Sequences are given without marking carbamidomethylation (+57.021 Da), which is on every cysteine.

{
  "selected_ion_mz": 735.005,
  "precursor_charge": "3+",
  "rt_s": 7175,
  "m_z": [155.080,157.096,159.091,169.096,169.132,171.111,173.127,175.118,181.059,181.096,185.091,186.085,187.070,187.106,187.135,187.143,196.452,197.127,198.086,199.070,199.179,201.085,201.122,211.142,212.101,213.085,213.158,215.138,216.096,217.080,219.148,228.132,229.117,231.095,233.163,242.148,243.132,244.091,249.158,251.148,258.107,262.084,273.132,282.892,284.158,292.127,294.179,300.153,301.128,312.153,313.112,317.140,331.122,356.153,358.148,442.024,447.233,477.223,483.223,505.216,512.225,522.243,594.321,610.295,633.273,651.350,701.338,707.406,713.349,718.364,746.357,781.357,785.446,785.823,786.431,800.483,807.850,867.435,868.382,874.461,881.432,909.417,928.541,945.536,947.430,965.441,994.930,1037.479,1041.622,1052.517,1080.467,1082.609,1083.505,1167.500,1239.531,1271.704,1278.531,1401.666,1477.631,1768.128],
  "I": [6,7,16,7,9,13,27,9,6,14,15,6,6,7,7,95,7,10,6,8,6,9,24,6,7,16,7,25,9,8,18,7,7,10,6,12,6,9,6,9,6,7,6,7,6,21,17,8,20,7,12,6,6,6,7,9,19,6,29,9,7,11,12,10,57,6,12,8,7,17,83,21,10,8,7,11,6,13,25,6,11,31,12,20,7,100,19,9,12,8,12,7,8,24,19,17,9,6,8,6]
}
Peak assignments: 294.18 is y2 | 197.13 is y3^2 | 594.32 is y5 | 707.41 is y6 | 867.44 is y7 | 1083.51 is y9 | 1477.63 is y12 | 807.85 is y13^2 | 994.93 is y16^2 | 215.14 is b2 | 187.14 is a2
Matches:
- TLTCLHSFCSECINSVFK | 99%
Share of listed intensity explained: 16% | Backbone bonds with an ion: 9 of 17 | Protein match: E3 ubiquitin-protein ligase (LOC115584388, A0A671XR32) | Position in protein: 31-48 | Species: Sparus aurata | Observed mass: 2201.993 Da | Order taken from the database: T1-L2, T3-L5, S7-C9, S10-E11, N14-S15, F17-K18

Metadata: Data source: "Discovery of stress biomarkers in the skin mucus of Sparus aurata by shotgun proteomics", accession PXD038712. Species sampled: Sparus aurata. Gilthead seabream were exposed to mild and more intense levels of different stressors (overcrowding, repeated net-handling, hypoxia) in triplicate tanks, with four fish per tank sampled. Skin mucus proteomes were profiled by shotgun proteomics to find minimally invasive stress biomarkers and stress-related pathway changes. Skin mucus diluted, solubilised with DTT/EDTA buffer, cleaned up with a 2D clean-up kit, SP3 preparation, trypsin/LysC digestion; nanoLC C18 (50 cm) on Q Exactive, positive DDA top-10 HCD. Conditions of this sample: material: skin mucus; treatment: repeated net-handling. The protease here was trypsin. The peptides were measured on Q Exactive.